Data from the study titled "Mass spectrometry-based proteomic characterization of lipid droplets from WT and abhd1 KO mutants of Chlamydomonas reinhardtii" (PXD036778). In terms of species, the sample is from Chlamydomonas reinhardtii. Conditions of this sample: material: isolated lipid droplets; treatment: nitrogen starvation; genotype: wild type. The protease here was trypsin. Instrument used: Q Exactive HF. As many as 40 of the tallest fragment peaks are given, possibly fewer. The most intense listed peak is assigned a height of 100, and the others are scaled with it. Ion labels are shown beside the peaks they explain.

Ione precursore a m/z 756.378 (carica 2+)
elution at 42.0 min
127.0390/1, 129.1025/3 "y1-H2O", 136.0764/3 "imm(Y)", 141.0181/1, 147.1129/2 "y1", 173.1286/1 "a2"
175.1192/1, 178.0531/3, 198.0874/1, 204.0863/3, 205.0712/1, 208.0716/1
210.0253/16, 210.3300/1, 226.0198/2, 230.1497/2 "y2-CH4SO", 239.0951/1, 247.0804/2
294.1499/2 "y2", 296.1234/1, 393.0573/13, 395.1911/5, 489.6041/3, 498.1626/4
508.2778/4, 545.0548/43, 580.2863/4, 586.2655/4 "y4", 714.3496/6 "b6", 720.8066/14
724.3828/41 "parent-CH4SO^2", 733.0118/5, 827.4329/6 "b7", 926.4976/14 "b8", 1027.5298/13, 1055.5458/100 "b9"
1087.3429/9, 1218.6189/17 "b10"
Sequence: SINRDQLVEYM(ox)K [very strong]
Elemental formula: C64H106N18O22S; Theoretical neutral mass: 1510.7450 Da; Matched intensity: 57%; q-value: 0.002; Species: Chlamydomonas reinhardtii